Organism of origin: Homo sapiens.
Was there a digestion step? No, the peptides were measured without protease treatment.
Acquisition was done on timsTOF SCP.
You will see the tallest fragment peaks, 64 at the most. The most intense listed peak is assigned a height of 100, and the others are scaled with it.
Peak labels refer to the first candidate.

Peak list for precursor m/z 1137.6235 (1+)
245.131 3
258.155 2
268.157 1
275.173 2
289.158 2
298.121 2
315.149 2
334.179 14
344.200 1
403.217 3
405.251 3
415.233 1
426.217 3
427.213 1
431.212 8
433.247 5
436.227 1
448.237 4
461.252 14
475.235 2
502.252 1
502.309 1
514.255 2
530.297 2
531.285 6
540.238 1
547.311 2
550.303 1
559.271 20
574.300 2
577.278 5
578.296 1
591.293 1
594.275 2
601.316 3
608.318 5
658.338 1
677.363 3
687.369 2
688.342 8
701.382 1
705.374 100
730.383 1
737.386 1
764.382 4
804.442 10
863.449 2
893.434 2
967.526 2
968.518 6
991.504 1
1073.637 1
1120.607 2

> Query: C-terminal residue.
K, that is, lysine.

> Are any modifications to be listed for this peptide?
Negative.

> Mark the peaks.
245.131,int. PF
275.173,y_2
315.149,int. WQ
334.179,b_3
344.200,int. VPF
405.251,a_4
415.233,b_4-H2O
431.212,int. PFW
433.247,b_4
461.252,y_3
502.309,a_5
530.297,b_5
559.271,int. PFWQ
591.293,y_4-NH3
608.318,y_4
677.363,b_6
688.342,y_5-NH3
705.374,y_5
804.442,y_6
863.449,b_7
991.504,b_8

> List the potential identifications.
AVYVPFWQK (confident, 99%)

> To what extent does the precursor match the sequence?
Theoretical m/z 1137.6091; mass error +12.6 ppm.

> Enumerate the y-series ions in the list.
y2, y3, y4, y5 and y6.

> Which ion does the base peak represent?
The peak at m/z 705.374 is assigned to y_5, which represents the last 5 residues (PFWQK), charge 1+.